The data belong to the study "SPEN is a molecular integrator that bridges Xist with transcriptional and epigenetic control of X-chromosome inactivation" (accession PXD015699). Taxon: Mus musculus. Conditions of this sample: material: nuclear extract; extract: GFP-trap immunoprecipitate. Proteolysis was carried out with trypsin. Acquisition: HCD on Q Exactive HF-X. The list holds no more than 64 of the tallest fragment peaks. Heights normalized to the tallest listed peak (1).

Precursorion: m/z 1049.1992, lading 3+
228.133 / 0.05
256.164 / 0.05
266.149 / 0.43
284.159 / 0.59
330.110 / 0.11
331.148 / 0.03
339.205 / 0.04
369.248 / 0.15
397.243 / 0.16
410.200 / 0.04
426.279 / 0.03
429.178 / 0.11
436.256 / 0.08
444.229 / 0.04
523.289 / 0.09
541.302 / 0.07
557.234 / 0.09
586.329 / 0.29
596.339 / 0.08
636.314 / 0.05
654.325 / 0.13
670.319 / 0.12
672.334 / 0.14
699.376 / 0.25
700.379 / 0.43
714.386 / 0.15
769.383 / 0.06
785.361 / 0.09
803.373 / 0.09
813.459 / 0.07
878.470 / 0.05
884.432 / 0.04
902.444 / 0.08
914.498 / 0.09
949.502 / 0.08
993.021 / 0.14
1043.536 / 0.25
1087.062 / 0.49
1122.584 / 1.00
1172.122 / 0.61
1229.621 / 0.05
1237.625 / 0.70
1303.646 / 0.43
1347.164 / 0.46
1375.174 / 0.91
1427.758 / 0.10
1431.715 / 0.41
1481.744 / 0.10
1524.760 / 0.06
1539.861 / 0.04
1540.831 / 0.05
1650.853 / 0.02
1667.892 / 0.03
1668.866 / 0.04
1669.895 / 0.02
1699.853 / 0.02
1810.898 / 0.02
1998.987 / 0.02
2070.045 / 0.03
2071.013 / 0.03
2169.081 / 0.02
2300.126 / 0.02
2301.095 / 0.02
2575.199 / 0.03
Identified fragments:
a3: 256.164
b3-H2O: 266.149
b3: 284.159
a4: 369.248
b4: 397.243
b5-H2O: 436.256
b6-H2O: 523.289
b6: 541.302
b7-H2O: 654.325
b7: 672.334
b8-H2O: 785.361
b8: 803.373
y16++: 878.470
b9-H2O: 884.432
b9: 902.444
y18++: 949.502
y19++: 993.021
y20++: 1043.536
y21++: 1087.062
y22++: 1122.584
y23++: 1172.122
y24++: 1237.625
y27++: 1375.174
y28++: 1431.715
y30++: 1524.760
y15-NH3: 1667.892
Best hit: PSVLGSMMVASTSAAASLQEALENAGRLIDR (probable)
Modified residues: none | Monoisotopic mass: 3144.5907 Da | Intensity explained: 66% | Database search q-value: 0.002 | From protein: Nuclear pore complex protein Nup155 (Nup155, Q99P88) | Taxon: Mus musculus | Observed mass: 3144.576 Da | Order taken from the database: S2-V3, G5-S6, A16-R31